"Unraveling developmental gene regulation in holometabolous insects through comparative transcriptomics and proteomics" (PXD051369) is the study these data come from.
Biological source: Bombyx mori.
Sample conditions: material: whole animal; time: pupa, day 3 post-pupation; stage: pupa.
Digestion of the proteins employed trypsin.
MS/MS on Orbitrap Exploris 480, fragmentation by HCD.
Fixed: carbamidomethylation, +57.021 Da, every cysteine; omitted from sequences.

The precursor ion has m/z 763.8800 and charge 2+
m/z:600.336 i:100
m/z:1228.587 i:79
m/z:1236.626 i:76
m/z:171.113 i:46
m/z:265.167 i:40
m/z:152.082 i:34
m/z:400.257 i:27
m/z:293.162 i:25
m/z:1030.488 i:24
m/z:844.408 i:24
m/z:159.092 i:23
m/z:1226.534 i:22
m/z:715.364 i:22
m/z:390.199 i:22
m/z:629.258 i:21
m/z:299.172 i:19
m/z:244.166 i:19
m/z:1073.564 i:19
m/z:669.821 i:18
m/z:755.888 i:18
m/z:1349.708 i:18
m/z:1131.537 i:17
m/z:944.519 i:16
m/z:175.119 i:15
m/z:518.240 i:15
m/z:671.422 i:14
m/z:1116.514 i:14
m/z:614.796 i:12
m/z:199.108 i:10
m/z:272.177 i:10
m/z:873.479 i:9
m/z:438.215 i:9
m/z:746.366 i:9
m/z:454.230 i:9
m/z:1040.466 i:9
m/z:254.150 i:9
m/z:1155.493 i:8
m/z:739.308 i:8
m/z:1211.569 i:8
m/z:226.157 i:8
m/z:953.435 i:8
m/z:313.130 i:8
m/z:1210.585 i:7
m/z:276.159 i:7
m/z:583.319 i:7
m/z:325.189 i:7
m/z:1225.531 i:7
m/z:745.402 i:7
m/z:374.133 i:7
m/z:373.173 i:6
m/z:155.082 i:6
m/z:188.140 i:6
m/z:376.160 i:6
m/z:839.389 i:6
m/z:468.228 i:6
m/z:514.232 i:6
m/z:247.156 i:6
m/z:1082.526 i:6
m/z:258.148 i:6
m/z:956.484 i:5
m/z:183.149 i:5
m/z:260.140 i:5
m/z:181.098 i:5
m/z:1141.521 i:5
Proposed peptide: GIQPTWEDPINEK
Posterior probability: 99%
Molecular formula: C68H103N17O23
Precursor error: +2.7 ppm
Cleavages seen: 9 of 12
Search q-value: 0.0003
Source protein: eIF-4F 25 kDa subunit (100037427, A1YVX2)
Residues: 86-98
Observed mass: 1525.745 Da
Peaks accounted for: 159.092 imm(W), 171.113 b2, 181.098 internal PT-H2O, 199.108 internal PT, 258.148 y2-H2O, 276.159 y2, 299.172 b3, 325.189 internal PIN, 373.173 y3-NH3, 390.199 y3, 454.230 internal PINE, 514.232 internal PTWE, 600.336 y5, 614.796 y10++, 629.258 internal PTWED, 669.821 y11-H2O++, 715.364 y6, 844.408 y7, 1030.488 y8, 1131.537 y9, 1210.585 y10-H2O, 1211.569 y10-NH3, 1228.587 y10